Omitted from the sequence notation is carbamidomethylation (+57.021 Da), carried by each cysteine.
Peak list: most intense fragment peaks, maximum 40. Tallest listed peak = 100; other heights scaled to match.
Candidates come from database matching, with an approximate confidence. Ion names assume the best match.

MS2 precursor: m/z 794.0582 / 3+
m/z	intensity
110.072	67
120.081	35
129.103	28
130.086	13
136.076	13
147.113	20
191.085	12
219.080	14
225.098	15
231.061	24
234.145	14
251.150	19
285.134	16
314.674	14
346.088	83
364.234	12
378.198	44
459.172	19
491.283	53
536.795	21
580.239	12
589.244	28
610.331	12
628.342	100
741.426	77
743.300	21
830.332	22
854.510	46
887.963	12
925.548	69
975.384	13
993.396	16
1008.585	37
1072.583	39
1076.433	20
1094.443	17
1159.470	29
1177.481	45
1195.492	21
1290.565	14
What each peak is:
m/z 147.113: y1+ +K
m/z 234.145: y2+ +S
m/z 378.198: y4+ +GS
m/z 491.283: y5+ +L
m/z 628.342: y6+ +H
m/z 314.674: y6++
m/z 741.426: y7+ +I
m/z 854.510: y8+ +L
m/z 925.548: y9+ +A
m/z 1072.583: y10+ +M(ox)
m/z 536.795: y10++
m/z 887.963: y16++
m/z 231.061: b2+ +DD
m/z 346.088: b3+ +D
m/z 459.172: b4+ +L
m/z 743.300: b6+ +FH
m/z 830.332: b7+ +S
m/z 993.396: b8+ +Y
m/z 1094.443: b9+ +T
m/z 1195.492: b10+ +T
m/z 129.103: y1-H2O+
m/z 130.086: y1-NH3+
m/z 610.331: y6-H2O+
m/z 1008.585: y10-CH4SO+
m/z 975.384: b8-H2O+
m/z 1076.433: b9-H2O+
m/z 1177.481: b10-H2O+
m/z 589.244: b10-H2O++
m/z 1290.565: b11-H2O+
m/z 191.085: internal M(ox)A-CO
m/z 219.080: internal M(ox)A
m/z 225.098: internal HS
m/z 251.150: internal IH
m/z 285.134: internal FH
m/z 364.234: internal LIH
m/z 110.072: imm. H
m/z 120.081: imm. F
m/z 136.076: imm. Y
ID: DDDLFHSYTTIM(ox)ALIHLGSSK
How sure: 99%
Molecular formula: C105H162N26O35S | Bonds covered: 18 of 20 | From protein: F-box only protein 22 (FBXO22, Q8NEZ5) | Neutral mass: 2379.153 Da | Order taken from the database: G18-S19

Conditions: The sample derives from Homo sapiens. Sample conditions: strain: HEK293; material: cells; method: SILAC labelling; fraction: 02. Protease used: trypsin. The data were collected using HCD fragmentation.